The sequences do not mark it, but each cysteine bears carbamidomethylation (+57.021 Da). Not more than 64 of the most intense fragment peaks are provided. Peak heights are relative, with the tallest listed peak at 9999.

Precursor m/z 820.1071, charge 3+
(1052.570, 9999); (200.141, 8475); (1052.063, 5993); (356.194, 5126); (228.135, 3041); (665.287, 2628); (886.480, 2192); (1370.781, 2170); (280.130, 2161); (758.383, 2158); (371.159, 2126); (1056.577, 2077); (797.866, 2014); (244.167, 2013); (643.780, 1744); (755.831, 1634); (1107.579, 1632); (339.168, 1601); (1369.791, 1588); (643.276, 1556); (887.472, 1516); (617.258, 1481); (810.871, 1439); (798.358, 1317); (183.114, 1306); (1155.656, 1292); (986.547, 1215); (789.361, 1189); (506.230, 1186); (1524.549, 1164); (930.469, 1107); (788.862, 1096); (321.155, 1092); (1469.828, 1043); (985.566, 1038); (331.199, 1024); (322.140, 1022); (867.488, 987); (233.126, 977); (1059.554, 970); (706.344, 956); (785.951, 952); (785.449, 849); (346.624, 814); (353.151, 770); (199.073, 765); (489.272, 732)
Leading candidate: NLQPGSEYTVTLVAVKGNQQSPK 0.90
PTMs: none | Chemical formula: C107H176N30O36 | Monoisotopic mass: 2457.2864 Da | Cleavages seen: 10 of 22 | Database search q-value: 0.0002 | Source protein: Fibronectin (Fn1, P11276) | Species: Mus musculus | Stretches of unproven order: N1-L2, P4-Y8, T9-V10, T11-L12, A14-V15, G17-Q20, P22-K23
Fragment annotation:
| m/z | ion |
|---|---|
| 244.17 | y2 +PK |
| 331.20 | y3 +S |
| 758.38 | y7 |
| 886.48 | y8 +K |
| 1056.58 | y10 +AV |
| 1155.66 | y11 +V |
| 1369.79 | y13 +TL |
| 785.45 | y15 2+ +TV |
| 1052.06 | y20 2+ |
| 228.14 | b2 +NL |
| 356.19 | b3 +Q |
| 1107.58 | y21-NH3 2+ |
| 339.17 | b3-NH3 |
| 200.14 | a2 |
| 371.16 | int. PGSE |
| 785.95 | y15 2+ iso1 |
| 1052.57 | y20 2+ iso1 |

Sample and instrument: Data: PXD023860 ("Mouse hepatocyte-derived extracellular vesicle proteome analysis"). The analysed material came from Mus musculus. Experimental condition: strain: AML12; material: extracellular vesicles from hepatocyte conditioned medium; genotype: wild type; medium: serum-free medium; time: 48 h conditioning; extract: ultracentrifugation EV pellet. The protease here was trypsin. The spectra were recorded on Q Exactive.